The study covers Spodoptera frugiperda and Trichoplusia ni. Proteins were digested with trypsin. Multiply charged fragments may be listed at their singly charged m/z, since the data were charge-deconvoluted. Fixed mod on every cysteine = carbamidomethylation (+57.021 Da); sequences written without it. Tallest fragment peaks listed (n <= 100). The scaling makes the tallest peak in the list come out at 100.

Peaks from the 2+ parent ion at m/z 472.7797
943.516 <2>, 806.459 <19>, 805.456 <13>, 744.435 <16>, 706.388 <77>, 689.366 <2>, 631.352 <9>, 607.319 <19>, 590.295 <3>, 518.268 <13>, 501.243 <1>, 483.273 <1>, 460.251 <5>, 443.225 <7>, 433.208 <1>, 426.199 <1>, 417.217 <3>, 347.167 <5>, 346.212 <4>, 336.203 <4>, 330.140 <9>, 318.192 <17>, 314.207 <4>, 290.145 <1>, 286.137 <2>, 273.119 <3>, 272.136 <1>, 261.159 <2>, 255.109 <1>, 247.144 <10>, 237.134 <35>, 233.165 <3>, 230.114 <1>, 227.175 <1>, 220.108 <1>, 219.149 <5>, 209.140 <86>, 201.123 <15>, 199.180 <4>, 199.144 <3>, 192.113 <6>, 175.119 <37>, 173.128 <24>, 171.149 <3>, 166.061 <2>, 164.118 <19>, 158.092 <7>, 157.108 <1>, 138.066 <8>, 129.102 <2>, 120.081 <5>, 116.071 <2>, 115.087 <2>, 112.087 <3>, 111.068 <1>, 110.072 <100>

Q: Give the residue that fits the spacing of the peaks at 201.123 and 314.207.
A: Peak-to-peak difference 113.084; matches leucine or isoleucine (L/I), residue mass 113.084.

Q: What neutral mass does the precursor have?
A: The expression (m/z − 1.00728) × 2 evaluates to 943.545 Da.

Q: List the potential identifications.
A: TVLITGANR, 98%

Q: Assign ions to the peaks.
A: 112.087 Imm-R-NH3, 157.108 y1-H2O, 158.092 y1-NH3, 173.128 a2, 175.119 y1, 201.123 b2, 230.114 int TGA, 272.136 y2-NH3, 314.207 b3, 417.217 y4, 501.243 y5-NH3, 518.268 y5, 631.352 y6, 744.435 y7

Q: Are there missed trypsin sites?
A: Zero missed sites.

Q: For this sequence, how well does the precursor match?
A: Calculated m/z: 472.7798; error: -0.2 ppm.